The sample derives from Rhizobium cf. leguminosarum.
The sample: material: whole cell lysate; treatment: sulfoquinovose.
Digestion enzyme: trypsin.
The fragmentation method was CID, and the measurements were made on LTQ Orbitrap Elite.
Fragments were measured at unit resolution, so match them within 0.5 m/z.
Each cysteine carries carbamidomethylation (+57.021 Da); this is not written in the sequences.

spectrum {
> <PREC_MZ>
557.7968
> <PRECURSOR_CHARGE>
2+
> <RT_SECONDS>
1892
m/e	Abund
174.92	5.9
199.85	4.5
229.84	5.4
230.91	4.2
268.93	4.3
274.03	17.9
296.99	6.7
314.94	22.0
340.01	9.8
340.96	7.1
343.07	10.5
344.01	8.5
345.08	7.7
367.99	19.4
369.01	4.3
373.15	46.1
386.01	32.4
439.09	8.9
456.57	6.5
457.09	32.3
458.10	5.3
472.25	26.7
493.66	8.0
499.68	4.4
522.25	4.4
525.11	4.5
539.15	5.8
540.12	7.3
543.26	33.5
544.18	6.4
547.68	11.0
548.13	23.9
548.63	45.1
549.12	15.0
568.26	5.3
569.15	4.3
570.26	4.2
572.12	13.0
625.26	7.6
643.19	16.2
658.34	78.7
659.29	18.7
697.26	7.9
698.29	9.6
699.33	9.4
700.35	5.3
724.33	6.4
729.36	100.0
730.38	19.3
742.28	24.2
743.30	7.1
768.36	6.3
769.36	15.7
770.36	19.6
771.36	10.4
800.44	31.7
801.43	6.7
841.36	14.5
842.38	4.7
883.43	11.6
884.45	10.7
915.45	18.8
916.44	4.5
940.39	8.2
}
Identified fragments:
y1	174.92
y2	274.03
y3	373.15
y4	472.25
y5	543.26
y6	658.34
y7	729.36
y8	800.44
y9	915.45
y10^2+	493.66
y11^2+	522.25
b4	314.94
b5	386.01
b6	457.09
b7	572.12
b8	643.19
b9	742.28
b10	841.36
b11	940.39
b4-H2O	296.99
b5-H2O	367.99
b6-H2O	439.09
b8-H2O	625.26
b9-H2O	724.33
precursor-H2O^2+	548.63
b5-H2O 13C	369.01
b6 13C	458.10
y6 13C	659.29
y7 13C	730.38
b9 13C	743.30
y8 13C	801.43
b10 13C	842.38
y9 13C	916.44
ID: AGADAADAVVVR (99%)
Modifications: none | Elemental formula: C46H79N15O17 | Precursor error: +1.1 ppm | Explained intensity: 72% | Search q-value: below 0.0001 | Precursor neutral mass: 1113.579 Da